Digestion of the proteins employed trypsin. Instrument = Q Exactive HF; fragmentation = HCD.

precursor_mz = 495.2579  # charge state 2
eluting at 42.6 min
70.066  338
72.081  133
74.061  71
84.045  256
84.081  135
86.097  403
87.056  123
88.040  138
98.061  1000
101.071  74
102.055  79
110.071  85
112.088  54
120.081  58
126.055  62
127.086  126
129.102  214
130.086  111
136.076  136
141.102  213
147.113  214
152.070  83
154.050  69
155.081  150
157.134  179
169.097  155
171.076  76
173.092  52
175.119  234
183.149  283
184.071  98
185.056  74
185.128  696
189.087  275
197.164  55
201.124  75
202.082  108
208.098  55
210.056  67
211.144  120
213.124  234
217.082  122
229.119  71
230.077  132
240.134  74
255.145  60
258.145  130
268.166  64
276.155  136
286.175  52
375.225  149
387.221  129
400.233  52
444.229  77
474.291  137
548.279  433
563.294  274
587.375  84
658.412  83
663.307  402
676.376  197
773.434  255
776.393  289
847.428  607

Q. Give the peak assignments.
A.
175.119,y1 +R
400.233,y3 +QP
563.294,y4 +Y
676.376,y5 +L
773.434,y6 +P
387.221,y6++
217.082,b2 +SE
255.145,y2-NH3
189.087,a2
70.066,Imm-P
84.045,Imm-E-H2O
86.097,Imm-L/I
101.071,Imm-Q
102.055,Imm-E
112.088,Imm-R-NH3
136.076,Imm-Y

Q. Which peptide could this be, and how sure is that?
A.
1. SEPLYQPR, confident, 99%

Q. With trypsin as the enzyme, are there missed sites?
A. No.

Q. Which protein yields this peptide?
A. Uncharacterized protein C45G9.4 (C45G9.4, Q09505, Caenorhabditis elegans), residues 135 to 142 (not unique: other genes encoding it, 1).